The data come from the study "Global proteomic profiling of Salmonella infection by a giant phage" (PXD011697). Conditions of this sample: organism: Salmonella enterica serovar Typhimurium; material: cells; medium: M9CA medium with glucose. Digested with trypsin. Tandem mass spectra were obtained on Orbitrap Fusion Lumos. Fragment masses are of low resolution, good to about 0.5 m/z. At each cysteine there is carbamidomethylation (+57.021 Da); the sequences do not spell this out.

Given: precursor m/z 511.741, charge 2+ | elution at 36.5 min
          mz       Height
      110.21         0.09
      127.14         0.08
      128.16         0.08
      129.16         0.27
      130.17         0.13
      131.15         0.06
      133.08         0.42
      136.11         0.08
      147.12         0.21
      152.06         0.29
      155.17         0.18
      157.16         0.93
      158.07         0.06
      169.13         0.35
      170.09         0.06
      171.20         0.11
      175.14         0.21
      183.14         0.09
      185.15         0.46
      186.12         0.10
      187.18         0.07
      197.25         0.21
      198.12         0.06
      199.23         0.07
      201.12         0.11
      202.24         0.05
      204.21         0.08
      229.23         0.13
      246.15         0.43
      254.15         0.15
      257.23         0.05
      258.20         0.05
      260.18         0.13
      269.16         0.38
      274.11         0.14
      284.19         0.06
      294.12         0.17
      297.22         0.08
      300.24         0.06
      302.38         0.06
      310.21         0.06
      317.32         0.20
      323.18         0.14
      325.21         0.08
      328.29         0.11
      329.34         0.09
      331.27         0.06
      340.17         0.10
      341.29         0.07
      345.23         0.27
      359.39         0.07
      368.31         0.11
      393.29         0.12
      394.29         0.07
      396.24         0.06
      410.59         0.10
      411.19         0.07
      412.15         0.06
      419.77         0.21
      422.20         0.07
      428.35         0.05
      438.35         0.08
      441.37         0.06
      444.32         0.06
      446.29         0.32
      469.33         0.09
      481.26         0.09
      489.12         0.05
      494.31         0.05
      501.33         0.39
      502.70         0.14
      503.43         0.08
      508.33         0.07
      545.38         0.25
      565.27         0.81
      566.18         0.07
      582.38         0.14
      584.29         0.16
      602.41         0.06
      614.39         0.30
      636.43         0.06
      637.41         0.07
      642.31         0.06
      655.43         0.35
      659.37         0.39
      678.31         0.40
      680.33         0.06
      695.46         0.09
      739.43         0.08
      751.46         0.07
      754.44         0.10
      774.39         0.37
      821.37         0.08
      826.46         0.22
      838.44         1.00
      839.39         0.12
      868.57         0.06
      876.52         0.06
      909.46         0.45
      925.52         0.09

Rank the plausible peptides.
ALCLGDM(+15.99)AR
ID confidence: firm, 99%
Also possible: nothing close

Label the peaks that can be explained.
157.16 -> a2 | 175.14 -> y1 | 185.15 -> b2 | 246.15 -> y2 | 345.23 -> b3 | 393.29 -> y3 | 419.77 -> y7^2 | 502.70 -> p-18^2 | 508.33 -> y4 | 565.27 -> y5 | 566.18 -> y5+i | 678.31 -> y6 | 821.37 -> y7-17 | 838.44 -> y7 | 839.39 -> y7+i